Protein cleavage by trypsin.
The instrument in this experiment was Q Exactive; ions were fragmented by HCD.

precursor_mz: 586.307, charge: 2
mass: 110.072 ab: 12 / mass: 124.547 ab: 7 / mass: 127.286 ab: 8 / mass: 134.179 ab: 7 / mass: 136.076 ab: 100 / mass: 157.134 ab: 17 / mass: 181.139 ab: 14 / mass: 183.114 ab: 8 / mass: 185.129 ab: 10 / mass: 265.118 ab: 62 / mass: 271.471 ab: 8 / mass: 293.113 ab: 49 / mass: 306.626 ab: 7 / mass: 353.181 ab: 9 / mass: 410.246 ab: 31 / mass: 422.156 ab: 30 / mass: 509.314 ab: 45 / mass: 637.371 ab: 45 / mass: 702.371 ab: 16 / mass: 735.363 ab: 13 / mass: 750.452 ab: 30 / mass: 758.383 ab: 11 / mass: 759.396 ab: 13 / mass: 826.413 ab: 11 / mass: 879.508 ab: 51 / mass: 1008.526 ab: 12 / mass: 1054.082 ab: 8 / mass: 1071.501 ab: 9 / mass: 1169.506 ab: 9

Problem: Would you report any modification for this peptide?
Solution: Yes, the peptide has a heavy SILAC label on R10.

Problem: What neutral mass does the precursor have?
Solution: M = (m/z − 1.00728) × 2 = 1170.599 Da.

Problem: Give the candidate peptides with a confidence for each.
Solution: YEELQVTAGR(+6)
Confidence in the match: near certain, 99%

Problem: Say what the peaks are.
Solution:
136.076	imm(Y)
181.139	y1
265.118	a2
293.113	b2
410.246	y4
422.156	b3
509.314	y5
637.371	y6
750.452	y7
879.508	y8

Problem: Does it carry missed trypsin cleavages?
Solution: No missed sites.

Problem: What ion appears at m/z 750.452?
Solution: m/z: 750.452 | Ion: y7 | Description: the last 7 residues (LQVTAGR), charge 1+

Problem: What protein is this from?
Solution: Keratin, type II cytoskeletal 75 (KRT75, O95678), residues 346 to 355 (shared; other genes: 2).

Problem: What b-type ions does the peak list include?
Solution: b2 and b3.